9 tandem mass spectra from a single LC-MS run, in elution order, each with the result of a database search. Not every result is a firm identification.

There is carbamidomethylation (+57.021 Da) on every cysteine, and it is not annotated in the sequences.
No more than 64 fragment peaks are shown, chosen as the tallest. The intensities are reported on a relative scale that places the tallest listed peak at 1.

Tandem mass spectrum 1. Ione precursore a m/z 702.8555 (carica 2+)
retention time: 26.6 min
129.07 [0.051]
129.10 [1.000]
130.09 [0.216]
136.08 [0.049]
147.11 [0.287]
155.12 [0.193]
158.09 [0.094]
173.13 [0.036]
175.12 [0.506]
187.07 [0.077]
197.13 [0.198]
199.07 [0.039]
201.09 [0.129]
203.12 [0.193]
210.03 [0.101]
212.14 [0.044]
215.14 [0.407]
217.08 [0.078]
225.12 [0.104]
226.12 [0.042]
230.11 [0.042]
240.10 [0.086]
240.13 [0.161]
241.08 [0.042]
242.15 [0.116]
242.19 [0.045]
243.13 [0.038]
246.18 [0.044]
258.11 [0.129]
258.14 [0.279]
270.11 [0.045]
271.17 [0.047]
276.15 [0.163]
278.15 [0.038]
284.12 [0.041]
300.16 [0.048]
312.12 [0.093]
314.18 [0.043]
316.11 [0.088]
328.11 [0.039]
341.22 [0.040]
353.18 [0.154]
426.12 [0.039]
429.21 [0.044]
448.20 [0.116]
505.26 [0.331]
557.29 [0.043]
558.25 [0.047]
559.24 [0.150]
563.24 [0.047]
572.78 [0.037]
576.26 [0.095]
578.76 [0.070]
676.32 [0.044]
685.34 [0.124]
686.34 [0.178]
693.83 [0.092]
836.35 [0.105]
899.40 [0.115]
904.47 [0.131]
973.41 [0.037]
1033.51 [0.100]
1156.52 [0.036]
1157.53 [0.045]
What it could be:
- ELQESLKQGDEK via the M+1 peak: 0.99
Mods: none | Protein: Methyl-accepting chemotaxis domain protein (TDE_0169, Q73RC1) | Residues: 362-373 | Measured neutral mass: 1403.696 Da (M+1 peak)
Interpreted peaks: y1-H2O 129.10; y1-NH3 130.09; y1 147.11; a2 215.14; b2-H2O 225.12; b2 243.13; y2-H2O 258.14; y2 276.15; b3-H2O 353.18; internal-KQGD 429.21; y4 448.20; y5-H2O 558.25; y5-NH3 559.24; y10-NH3 2+ 572.78; y5 576.26; y6-H2O 686.34; p-NH3 2+ 693.83; y8 904.47; y9 1033.51

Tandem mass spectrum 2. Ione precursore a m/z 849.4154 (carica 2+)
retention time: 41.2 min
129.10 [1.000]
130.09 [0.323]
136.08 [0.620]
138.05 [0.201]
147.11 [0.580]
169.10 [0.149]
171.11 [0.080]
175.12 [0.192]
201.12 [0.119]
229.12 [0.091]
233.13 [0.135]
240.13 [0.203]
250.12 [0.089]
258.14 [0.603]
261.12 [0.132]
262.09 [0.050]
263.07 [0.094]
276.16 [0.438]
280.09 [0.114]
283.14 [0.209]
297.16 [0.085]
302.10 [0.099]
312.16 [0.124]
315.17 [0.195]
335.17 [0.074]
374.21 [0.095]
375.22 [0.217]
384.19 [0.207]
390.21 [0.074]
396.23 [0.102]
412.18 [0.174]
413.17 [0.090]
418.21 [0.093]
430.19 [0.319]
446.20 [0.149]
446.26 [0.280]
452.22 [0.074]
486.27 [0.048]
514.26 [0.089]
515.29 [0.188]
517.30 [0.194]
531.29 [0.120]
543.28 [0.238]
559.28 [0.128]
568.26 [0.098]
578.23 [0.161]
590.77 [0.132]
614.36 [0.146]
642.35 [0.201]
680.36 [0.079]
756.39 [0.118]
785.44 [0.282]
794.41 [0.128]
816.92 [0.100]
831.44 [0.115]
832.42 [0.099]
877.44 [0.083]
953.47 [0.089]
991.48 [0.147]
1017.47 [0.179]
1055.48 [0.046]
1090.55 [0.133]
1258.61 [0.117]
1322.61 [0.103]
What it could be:
- KGEDIVNM[+15.9949]NYAAVEK via the M+1 peak: 0.99
Mods: oxidation on M8 | Protein: Pyruvate-ferredoxin oxidoreductase (TDE_2198, Q73KL9) | Residues: 592-606 | Measured neutral mass: 1696.816 Da (M+1 peak)
Interpreted peaks: y1-H2O 129.10; y1-NH3 130.09; imm. Y 136.08; y1 147.11; b2-NH3 169.10; internal-AV 171.11; internal-DI-CO 201.12; internal-DI 229.12; y2-H2O 258.14; internal-NM[+15.9949] 262.09; y2 276.16; b3-H2O 297.16; internal-GED 302.10; b3 315.17; y3 375.22; b4-H2O 412.18; b4-NH3 413.17; b4 430.19; y4 446.26; b8 2+ 452.22; a5 515.29; y5 517.30; b5 543.28; b10 2+ 590.77; a6 614.36; b6 642.35; y6 680.36; b7 756.39; y7 794.41; p-CH4SO 2+ 816.92; y8-CH4SO 877.44; b9-CH4SO 953.47; y9-CH4SO 991.48; b9 1017.47; y9 1055.48; y10-CH4SO 1090.55; b12-CH4SO 1258.61; b12 1322.61

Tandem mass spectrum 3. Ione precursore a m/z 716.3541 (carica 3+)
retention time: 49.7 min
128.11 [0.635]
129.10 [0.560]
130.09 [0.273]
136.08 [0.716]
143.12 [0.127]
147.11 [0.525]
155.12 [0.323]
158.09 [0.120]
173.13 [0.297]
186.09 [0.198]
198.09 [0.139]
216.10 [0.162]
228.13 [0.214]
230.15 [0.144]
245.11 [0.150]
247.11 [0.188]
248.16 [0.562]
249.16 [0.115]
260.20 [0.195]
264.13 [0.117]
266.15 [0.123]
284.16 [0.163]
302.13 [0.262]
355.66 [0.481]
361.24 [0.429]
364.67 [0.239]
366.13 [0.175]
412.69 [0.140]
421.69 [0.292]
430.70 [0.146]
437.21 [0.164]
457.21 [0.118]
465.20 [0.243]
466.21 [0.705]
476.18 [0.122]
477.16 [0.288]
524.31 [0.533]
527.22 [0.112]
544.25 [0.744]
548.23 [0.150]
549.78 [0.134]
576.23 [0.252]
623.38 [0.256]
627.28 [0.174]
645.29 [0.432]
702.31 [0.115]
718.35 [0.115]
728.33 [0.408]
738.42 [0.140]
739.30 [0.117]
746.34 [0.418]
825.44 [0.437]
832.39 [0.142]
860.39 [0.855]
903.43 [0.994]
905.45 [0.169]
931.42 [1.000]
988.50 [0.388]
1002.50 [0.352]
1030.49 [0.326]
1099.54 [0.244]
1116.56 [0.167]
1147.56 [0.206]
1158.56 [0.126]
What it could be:
- RQGSDTTNAVQYSDVYLTK via the M+1 peak: 0.99
Mods: none | Protein: Sulfatase-modifying factor enzyme-like domain-containing protein (TDE_0945, Q73P54) | Residues: 234-252 | Measured neutral mass: 2146.040 Da (M+1 peak)
Interpreted peaks: y1-H2O 129.10; y1-NH3 130.09; imm. Y 136.08; y1 147.11; internal-QG-CO 158.09; internal-QG 186.09; internal-TN-H2O 198.09; internal-TN 216.10; internal-VQ 228.13; y2-H2O 230.15; y2 248.16; internal-SDV 302.13; y3 361.24; b7-H2O 2+ 364.67; internal-YSD 366.13; b8-H2O 2+ 421.69; b8 2+ 430.70; b9-H2O 2+ 457.21; internal-YSDV 465.20; b9 2+ 466.21; y4 524.31; b5-NH3 527.22; b5 544.25; y9-H2O 2+ 549.78; y5 623.38; b6-H2O 627.28; b6 645.29; a7 718.35; b7-H2O 728.33; b7 746.34; y7 825.44; a8 832.39; b8 860.39; a9 903.43; b9 931.42; y8 988.50; a10 1002.50; b10 1030.49; y9-NH3 1099.54; y9 1116.56; b11 1158.56

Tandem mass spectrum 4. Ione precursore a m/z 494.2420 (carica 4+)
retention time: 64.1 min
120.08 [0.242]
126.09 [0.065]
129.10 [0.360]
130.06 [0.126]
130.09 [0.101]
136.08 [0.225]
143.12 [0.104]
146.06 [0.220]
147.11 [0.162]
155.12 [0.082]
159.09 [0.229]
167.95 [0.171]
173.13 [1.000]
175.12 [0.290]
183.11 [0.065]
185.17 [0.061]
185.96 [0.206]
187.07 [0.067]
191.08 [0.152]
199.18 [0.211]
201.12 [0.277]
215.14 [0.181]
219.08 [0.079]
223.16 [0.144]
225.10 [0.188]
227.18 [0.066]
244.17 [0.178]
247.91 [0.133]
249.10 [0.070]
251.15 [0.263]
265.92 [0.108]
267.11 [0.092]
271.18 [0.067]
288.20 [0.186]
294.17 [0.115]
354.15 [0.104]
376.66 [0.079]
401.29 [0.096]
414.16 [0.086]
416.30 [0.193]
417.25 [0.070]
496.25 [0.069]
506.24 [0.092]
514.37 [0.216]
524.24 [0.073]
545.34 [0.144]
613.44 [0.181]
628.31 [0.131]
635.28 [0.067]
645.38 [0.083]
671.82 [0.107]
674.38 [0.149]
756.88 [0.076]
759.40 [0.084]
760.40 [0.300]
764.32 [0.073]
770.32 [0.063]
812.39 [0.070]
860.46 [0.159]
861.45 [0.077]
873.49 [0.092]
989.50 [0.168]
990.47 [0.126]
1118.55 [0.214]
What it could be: none found
Measured neutral mass: 1972.939 Da

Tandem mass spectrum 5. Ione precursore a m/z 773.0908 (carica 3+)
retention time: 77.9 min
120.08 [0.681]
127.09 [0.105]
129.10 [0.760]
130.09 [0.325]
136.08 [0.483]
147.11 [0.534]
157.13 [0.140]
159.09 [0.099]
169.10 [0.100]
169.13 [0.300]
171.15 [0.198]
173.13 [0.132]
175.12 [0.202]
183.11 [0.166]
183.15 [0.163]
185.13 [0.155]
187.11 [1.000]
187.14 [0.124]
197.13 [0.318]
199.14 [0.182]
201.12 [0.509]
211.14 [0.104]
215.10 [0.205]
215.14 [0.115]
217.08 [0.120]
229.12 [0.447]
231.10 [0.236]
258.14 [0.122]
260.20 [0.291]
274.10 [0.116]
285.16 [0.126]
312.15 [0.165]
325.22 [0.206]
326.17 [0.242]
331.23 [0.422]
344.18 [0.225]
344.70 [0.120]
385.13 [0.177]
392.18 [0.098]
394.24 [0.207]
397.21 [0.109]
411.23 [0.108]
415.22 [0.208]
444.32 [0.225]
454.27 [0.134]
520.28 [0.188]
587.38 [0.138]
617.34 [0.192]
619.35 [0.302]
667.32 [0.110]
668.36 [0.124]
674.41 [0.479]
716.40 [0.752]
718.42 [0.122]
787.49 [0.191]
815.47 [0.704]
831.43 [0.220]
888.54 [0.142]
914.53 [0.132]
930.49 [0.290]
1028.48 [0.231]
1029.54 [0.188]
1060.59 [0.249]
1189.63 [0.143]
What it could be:
- DVPVKEYVVVEGDTLSE[+14.0157]IALK: 0.90
Mods: methylation on E17 | Protein: LysM domain protein (TDE_0018, Q73RR7) | Residues: 64-84 | Measured neutral mass: 2316.251 Da
Interpreted peaks: y1-H2O 129.10; y1-NH3 130.09; imm. Y 136.08; y1 147.11; a2 187.11; b2 215.10; y2 260.20; internal-GDT 274.10; b3 312.15; internal-PVK 325.22; b6-NH3 2+ 326.17; y3 331.23; internal-LSE[+14.0157] 344.18; internal-EYV 392.18; b4 411.23; internal-SE[+14.0157]IA 415.22; y4 444.32; internal-PVKE 454.27; internal-VKEY 520.28; y5 587.38; b6 668.36; y6 674.41; internal-PVKEYV 716.40; y7 787.49; b7 831.43; y8 888.54; b8 930.49; y10 1060.59; y11 1189.63

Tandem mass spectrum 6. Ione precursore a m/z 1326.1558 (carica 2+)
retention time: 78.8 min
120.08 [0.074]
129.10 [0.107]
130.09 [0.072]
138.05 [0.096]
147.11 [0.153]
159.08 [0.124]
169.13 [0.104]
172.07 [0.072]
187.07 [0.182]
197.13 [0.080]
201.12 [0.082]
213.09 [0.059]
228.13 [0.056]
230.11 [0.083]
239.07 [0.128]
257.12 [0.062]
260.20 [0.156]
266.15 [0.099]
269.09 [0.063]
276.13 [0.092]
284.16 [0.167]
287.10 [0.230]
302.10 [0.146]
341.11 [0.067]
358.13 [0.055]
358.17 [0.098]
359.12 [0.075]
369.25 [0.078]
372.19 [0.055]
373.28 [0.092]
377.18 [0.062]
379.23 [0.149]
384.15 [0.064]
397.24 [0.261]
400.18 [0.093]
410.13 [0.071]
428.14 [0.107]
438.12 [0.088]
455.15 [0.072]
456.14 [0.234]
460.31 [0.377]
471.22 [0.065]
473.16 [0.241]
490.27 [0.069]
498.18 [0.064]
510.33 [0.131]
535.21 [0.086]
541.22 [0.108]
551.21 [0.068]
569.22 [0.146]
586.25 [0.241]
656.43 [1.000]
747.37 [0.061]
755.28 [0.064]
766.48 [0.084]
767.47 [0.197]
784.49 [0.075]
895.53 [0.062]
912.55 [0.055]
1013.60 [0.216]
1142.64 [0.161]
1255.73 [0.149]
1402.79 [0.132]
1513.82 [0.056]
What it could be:
- DADGNIDASNFQFLETQQPVSLIK via the M+1 peak: 0.98
Mods: none | Protein: Membrane protein, putative (TDE_0815, Q73PI4) | Residues: 40-63 | Measured neutral mass: 2650.297 Da (M+1 peak)
Interpreted peaks: imm. F 120.08; y1-H2O 129.10; y1-NH3 130.09; y1 147.11; a2 159.08; internal-PV-CO 169.13; internal-GN 172.07; b2 187.07; internal-PV 197.13; internal-SL 201.12; internal-NI 228.13; internal-TQ 230.11; internal-QQ 257.12; y2 260.20; internal-PVS-H2O 266.15; internal-FQ 276.13; internal-PVS 284.16; internal-DGN 287.10; b3 302.10; b4-H2O 341.11; internal-ADGN 358.13; internal-TQQ 358.17; b4 359.12; y3 373.28; internal-PVSL 397.24; internal-DGNI 400.18; b5-H2O 455.15; b5-NH3 456.14; y4 460.31; b5 473.16; internal-PVSLI 510.33; b6-NH3 569.22; b6 586.25; y6 656.43; b8-NH3 755.28; y7-H2O 766.48; y7-NH3 767.47; y7 784.49; y8-NH3 895.53; y8 912.55; y9 1013.60; y10 1142.64; y11 1255.73; y12 1402.79; y13-NH3 1513.82

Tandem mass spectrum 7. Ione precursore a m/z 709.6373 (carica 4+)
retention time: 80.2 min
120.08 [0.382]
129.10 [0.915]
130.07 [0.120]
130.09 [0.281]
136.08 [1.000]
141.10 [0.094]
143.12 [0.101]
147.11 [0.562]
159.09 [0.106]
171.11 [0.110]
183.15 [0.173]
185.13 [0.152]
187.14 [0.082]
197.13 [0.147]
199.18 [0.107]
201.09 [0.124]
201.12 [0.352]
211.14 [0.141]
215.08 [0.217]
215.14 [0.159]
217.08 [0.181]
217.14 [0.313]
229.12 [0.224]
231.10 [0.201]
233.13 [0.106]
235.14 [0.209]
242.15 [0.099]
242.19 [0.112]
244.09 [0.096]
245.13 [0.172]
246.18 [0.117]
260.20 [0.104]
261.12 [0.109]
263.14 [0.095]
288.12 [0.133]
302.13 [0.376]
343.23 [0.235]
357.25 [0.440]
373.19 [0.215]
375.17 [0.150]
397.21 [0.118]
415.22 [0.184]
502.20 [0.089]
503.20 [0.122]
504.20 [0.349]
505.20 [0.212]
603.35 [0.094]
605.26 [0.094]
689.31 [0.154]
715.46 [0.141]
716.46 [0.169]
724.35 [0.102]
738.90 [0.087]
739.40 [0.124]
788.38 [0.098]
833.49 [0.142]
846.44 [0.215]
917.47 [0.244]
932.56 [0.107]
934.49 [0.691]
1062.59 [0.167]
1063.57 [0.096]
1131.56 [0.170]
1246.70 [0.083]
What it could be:
- KITPYNEAVDIITEALKPLGEEYVK via the M+2 peak: 0.99
Mods: none | Protein: Oligopeptidase F (pepF, Q73JD6) | Residues: 340-364 | Measured neutral mass: 2834.520 Da (M+2 peak)
Interpreted peaks: y1-H2O 129.10; y1-NH3 130.09; imm. Y 136.08; y1 147.11; b2 242.19; y2 246.18; internal-TEA 302.13; b3 343.23; internal-PYN 375.17; internal-PLGE 397.21; internal-ITEA 415.22; b5 603.35; y6 724.35; y13 2+ 738.90; y13 2+ iso1 739.40; b7 846.44; b8 917.47; y8 934.49; y9 1062.59; b10 1131.56; y11 1246.70

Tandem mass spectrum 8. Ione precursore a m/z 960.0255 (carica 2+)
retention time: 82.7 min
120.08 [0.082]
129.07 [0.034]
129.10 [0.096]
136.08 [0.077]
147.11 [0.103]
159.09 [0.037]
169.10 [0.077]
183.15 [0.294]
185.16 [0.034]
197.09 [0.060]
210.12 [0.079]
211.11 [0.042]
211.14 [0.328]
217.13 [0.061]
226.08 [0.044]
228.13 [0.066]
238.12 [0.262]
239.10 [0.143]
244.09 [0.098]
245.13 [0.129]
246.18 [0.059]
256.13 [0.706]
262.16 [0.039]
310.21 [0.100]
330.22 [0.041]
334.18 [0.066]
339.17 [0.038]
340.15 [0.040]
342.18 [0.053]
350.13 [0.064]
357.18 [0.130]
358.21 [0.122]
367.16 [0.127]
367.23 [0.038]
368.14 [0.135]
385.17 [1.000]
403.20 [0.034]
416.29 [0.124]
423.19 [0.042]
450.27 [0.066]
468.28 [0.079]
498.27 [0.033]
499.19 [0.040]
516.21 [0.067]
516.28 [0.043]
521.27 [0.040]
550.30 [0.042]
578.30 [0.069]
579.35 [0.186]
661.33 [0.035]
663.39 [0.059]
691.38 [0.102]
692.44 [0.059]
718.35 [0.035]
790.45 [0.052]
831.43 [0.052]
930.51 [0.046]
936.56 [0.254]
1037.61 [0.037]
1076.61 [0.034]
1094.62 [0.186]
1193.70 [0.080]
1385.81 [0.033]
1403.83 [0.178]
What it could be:
- [+42.0106]-VNEMPLVGTPFIYGLVK: 0.60
Measured neutral mass: 1918.036 Da
Interpreted peaks: imm. F 120.08; y1-H2O 129.10; imm. Y 136.08; y1 147.11; internal-PL-CO 183.15; internal-PL 211.14; internal-PF-CO 217.13; internal-NE-H2O 226.08; a2 228.13; b2-H2O 238.12; b2-NH3 239.10; internal-NE 244.09; internal-PF 245.13; y2 246.18; b2 256.13; internal-PLV 310.21; internal-IYG 334.18; a3 357.18; internal-PFI 358.21; b3-H2O 367.16; internal-PLVG 367.23; b3-NH3 368.14; b3 385.17; internal-GTPF 403.20; y4 416.29; internal-PLVGT 468.28; b4-NH3 499.19; b4 516.21; internal-PFIY 521.27; internal-PFIYG 578.30; y5 579.35; internal-PFIYGL 691.38; y8 936.56; y9 1037.61; y10-H2O 1076.61; y10 1094.62; y11 1193.70; y13-H2O 1385.81; y13 1403.83

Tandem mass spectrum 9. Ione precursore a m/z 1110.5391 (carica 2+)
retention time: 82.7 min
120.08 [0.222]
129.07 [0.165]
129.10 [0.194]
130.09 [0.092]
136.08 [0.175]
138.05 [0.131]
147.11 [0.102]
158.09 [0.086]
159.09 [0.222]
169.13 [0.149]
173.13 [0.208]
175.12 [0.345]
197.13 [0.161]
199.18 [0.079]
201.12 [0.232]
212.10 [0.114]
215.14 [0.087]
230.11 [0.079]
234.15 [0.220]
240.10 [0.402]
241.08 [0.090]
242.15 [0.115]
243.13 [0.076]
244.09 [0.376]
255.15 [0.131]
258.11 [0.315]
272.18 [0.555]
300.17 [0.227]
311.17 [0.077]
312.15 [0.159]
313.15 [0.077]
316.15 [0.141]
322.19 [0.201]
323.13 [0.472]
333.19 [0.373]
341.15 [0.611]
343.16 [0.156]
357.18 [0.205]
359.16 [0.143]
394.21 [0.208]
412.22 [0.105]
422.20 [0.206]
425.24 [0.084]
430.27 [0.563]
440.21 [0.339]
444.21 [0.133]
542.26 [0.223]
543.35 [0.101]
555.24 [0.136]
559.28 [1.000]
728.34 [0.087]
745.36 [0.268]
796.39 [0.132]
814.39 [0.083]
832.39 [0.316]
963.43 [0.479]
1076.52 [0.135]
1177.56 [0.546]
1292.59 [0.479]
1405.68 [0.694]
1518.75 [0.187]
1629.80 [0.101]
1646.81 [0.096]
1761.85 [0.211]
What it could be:
- EQTVDQIIDTIMSWPEGTR via the M+1 peak: 0.99
Mods: none | Protein: UvrABC system protein A (uvrA, Q73NZ0) | Residues: 138-156 | Measured neutral mass: 2219.064 Da (M+1 peak)
Interpreted peaks: y1-NH3 158.09; imm. W 159.09; internal-TV-CO 173.13; y1 175.12; internal-TI-H2O 197.13; internal-TV 201.12; internal-TI 215.14; a2 230.11; b2-H2O 240.10; b2-NH3 241.08; internal-QI 242.15; internal-DQ 244.09; b2 258.11; y3 333.19; b3-H2O 341.15; internal-VDQ 343.16; internal-DQI 357.18; b3 359.16; b4-H2O 440.21; internal-QTVD 444.21; y5-NH3 542.26; b5-H2O 555.24; y5 559.28; y6-NH3 728.34; y6 745.36; b7-H2O 796.39; b7 814.39; y7 832.39; y8 963.43; y9 1076.52; y10 1177.56; y11 1292.59; y12 1405.68; y13 1518.75; y14-NH3 1629.80; y14 1646.81; y15 1761.85

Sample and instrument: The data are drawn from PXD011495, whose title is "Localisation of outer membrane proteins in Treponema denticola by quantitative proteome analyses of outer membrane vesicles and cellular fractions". The biological source of the sample is Treponema denticola ATCC 35405. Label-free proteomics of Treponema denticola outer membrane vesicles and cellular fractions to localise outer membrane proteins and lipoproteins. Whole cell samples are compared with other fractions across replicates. Sample conditions: strain: ATCC 35405. The digestion used trypsin. Run on Q Exactive.